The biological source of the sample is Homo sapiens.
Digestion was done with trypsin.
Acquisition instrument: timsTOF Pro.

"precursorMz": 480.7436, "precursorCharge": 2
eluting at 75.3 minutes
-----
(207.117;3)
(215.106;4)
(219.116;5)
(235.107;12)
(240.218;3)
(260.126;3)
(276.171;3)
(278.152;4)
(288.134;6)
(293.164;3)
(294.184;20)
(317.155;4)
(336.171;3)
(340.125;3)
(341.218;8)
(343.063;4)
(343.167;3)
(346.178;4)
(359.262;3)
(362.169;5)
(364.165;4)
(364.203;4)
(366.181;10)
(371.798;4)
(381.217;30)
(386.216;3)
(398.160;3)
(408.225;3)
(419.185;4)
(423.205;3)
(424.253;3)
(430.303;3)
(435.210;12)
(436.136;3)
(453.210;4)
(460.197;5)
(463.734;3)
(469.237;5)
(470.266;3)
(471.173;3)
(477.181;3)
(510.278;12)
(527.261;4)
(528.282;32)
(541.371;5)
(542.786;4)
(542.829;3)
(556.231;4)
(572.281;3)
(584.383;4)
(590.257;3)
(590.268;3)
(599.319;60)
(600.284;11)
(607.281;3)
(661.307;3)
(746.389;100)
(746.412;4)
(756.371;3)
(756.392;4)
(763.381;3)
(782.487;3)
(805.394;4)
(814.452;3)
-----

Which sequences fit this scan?
DVFAFSFK
Estimated confidence: confident

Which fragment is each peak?
  215.106 b2
  235.107 int. FS
  276.171 y2-H2O
  294.184 y2
  362.169 b3
  366.181 int. FAF
  381.217 y3
  510.278 y4-H2O
  528.282 y4
  599.319 y5
  746.389 y6

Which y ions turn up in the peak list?
y2, y3, y4, y5 and y6.

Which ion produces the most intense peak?
Identity of m/z 746.389: y6 - the last 6 residues (FAFSFK), charge 1+.

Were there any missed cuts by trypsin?
No, none.

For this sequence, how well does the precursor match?
Theoretical m/z 480.7449; mass error -2.7 ppm.